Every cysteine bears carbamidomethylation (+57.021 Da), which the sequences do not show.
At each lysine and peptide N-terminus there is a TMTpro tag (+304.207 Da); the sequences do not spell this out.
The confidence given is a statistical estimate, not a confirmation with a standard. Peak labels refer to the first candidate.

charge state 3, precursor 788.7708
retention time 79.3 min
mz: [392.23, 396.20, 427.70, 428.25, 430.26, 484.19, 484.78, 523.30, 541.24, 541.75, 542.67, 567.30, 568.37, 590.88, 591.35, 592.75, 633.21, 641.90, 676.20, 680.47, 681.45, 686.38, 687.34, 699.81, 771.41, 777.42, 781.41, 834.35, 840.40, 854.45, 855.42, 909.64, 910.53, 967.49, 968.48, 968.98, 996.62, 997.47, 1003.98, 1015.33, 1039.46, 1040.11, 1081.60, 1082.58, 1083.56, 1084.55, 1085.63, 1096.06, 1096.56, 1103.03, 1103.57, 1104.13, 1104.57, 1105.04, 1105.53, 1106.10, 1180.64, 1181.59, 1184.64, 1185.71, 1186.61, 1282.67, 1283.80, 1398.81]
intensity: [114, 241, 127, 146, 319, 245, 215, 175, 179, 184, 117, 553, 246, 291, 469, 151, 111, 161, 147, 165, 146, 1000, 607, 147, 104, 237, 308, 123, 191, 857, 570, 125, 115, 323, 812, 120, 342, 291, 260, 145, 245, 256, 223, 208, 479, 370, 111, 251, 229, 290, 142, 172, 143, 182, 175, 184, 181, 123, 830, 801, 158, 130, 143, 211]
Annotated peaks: y4+ (430.26) | b2+ (523.30) | y5+ (567.30) | y5+ 13C (568.37) | y11++ (592.75) | y6+ (680.47) | b3+ (686.38) | y13++ (699.81) | y7+ (781.41) | y16++ (840.40) | b5+ (854.45) | b5+ 13C (855.42) | y8+ (909.64) | b6+ (967.49) | b15++ (968.48) | y9+ (996.62) | b16++ (1003.98) | b7+ (1081.60) | y10+ (1083.56) | y10+ 13C (1084.55) | b18++ (1096.06) | b8+ (1180.64) | b8+ 13C (1181.59) | y11+ (1184.64) | y12+ (1283.80)
Candidate sequences:
#1 FAYPAINVTSSQTLHAALR - 0.99
Elemental formula: C101[13C]7H171N27[15N]2O30
Theoretical neutral mass: 2363.2922 Da
Matched intensity: 52%
Backbone bonds with an ion: 15 of 18
Residues whose order the peaks leave open: F1-A2, P4-A5, A17-L18

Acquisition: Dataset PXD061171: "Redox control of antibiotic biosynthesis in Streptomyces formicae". The sample material stems from Streptomyces formicae. Recorded for this sample: material: whole-cell biomass; medium: SFM agar; time: 5 days growth. Peptides were produced with trypsin as the protease. Instrument: Orbitrap Eclipse, CID. Fragments were measured at unit resolution, so match them within 0.5 m/z.